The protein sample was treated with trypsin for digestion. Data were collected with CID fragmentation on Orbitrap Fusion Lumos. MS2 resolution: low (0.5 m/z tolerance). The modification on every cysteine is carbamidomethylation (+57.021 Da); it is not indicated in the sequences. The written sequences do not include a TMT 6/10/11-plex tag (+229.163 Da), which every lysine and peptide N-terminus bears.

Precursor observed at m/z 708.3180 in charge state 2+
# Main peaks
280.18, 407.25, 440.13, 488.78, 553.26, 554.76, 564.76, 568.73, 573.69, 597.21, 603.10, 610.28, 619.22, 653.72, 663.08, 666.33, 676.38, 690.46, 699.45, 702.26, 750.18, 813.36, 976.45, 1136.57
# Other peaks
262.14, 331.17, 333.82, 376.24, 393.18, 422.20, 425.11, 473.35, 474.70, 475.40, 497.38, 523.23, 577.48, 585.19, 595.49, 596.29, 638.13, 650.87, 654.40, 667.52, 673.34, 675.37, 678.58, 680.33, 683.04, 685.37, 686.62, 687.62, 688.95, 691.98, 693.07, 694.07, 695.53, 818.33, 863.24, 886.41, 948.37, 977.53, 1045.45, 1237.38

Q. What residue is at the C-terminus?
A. C, that is, cysteine.

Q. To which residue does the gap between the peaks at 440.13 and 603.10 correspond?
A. It works out to 162.97, which fits tyrosine (Y) (residue mass 163.06).

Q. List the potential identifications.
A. EGHLFYCTC
Match confidence: confident
Other possibilities: -

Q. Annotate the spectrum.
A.
* 262.14 = y2-18
* 280.18 = y2
* 331.17 = a1
* 333.82 = b4^2
* 407.25 = b5^2
* 422.20 = y3-18
* 440.13 = y3
* 488.78 = b6^2
* 553.26 = b3
* 568.73 = b7^2
* 585.19 = y4-18
* 603.10 = y4
* 619.22 = b8^2
* 666.33 = b4
* 667.52 = b4 iso1
* 699.45 = parent-18^2
* 750.18 = y5
* 813.36 = b5
* 863.24 = y6
* 976.45 = b6
* 977.53 = b6 iso1
* 1136.57 = b7

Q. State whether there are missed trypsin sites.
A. It has none.

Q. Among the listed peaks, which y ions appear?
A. y2, y3, y4, y5 and y6.